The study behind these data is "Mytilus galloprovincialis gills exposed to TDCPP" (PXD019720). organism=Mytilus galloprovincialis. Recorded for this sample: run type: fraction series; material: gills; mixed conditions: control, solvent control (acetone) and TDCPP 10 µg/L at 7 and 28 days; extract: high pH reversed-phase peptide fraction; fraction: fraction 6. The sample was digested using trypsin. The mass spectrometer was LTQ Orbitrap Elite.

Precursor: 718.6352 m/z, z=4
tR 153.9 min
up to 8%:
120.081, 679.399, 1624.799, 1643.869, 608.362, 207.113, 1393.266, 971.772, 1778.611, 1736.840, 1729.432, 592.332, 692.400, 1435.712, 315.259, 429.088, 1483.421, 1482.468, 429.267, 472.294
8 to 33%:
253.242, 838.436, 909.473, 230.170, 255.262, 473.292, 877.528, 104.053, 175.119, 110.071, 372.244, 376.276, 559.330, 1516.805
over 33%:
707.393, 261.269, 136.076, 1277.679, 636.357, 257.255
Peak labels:
707.393,b5
136.076,immonium Y
636.357,b4
838.436,b6
909.473,b7
230.170,tag ion
473.292,b3
877.528,y7
104.053,immonium M
175.119,y1
110.071,immonium H
372.244,b2
120.081,immonium F
679.399,a5
608.362,a4
Best candidate: [TMT6plex]-AATYAMAYESFSDK[TMT6plex]PIHEILR - 0.90
Mods: a TMT 6/10/11-plex tag on the N-terminus and a TMT 6/10/11-plex tag on K14 | Molecular formula: C125[13C]8H205N29[15N]2O37S | Monoisotopic mass: 2870.5042 Da | Precursor mass error: +2.6 ppm | Explained intensity: 53% | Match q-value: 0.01 | Protein: DRBM domain-containing protein (MGAL_10B036641, A0A8B6D977) | Location: 566-586 | Taxon: Mytilus galloprovincialis | Measured neutral mass: 2870.512 Da